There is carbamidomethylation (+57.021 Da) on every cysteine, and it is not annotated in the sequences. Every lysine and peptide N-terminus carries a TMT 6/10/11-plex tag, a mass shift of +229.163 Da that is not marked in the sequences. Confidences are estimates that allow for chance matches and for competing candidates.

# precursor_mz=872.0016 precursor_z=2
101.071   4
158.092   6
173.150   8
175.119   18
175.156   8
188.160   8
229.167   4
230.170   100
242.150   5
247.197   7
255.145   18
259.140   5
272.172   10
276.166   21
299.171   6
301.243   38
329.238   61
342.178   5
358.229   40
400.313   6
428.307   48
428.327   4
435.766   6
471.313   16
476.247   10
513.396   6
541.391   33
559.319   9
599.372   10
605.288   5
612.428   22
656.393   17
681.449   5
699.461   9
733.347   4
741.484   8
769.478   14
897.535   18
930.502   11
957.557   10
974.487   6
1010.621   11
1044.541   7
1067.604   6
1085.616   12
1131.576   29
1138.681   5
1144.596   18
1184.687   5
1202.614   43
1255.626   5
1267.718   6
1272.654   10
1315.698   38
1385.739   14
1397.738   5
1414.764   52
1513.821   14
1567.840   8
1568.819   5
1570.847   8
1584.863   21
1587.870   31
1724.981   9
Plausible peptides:
1. VVLASNGSQVTVSPR	confident, 99%
Molecular formula: C72[13C]4H132N21[15N]O24
Theoretical neutral mass: 1741.9889 Da
Precursor error: -0.2 ppm
Explained intensity: 62%
Backbone bonds with an ion: 11 of 14
Measured neutral mass: 1741.989 Da
Residues whose order the peaks leave open: G7-S8, T11-S13
Labelled peaks: 101.071 is immonium Q; 158.092 is y1-NH3+; 175.119 is y1+; 230.170 is tag ion; 255.145 is y2-NH3+; 272.172 is y2+; 301.243 is a1+; 329.238 is b1+; 342.178 is y3-NH3+; 400.313 is a2+; 428.307 is b2+; 513.396 is a3+; 541.391 is b3+; 559.319 is y5+; 612.428 is b4+; 681.449 is b5-H2O+; 699.461 is b5+; 930.502 is y9+; 957.557 is b8+; 1044.541 is y10+; 1067.604 is b9-H2O+; 1085.616 is b9+; 1131.576 is y11+; 1184.687 is b10+; 1202.614 is y12+; 1267.718 is b11-H2O+; 1315.698 is y13+; 1397.738 is y14-NH3+; 1414.764 is y14+

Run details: Protein digestion was performed with trypsin. Analysis was carried out on Orbitrap Fusion Lumos.